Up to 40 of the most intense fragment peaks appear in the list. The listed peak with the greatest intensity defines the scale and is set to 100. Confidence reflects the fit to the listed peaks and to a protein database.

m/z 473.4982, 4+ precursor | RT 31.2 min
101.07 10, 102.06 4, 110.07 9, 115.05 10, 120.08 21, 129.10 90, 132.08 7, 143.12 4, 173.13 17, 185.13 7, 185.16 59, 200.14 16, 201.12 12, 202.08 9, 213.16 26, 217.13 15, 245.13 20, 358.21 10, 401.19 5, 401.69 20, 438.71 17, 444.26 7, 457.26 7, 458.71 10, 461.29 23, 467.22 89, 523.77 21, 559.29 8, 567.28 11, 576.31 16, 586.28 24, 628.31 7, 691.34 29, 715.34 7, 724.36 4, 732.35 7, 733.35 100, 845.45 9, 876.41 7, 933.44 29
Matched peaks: {"461.29": "y4", "576.31": "y5 +D", "691.34": "y6 +D", "438.71": "y8++ +GQ", "933.44": "y9 +G", "467.22": "y9++", "523.77": "y10++ +L", "567.28": "y11++ +S", "724.36": "y14++ +LSN", "200.14": "b2 +AK", "444.26": "b4 +PF", "845.45": "b8", "129.10": "y1-H2O", "559.29": "y5-NH3", "401.69": "y7-NH3++", "458.71": "y9-NH3++", "115.05": "int(GG)", "173.13": "int(LS-CO)", "201.12": "int(LS)", "202.08": "int(SN)", "217.13": "int(PF-CO)", "245.13": "int(PF)", "358.21": "int(PFL)", "101.07": "imm(Q)", "120.08": "imm(F)"}
Call: AKPFLSNSLGGQDDTRGK (0.99)
Elemental formula: C80H131N25O28; Theoretical neutral mass: 1889.9595 Da; Precursor mass error: +2.2 ppm; Intensity explained: 65%; Bond coverage: 9 of 17; Species: Homo sapiens; Precursor neutral mass: 1889.964 Da

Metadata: Derived from Homo sapiens. The protease used was trypsin. The experiment used HCD for fragmentation.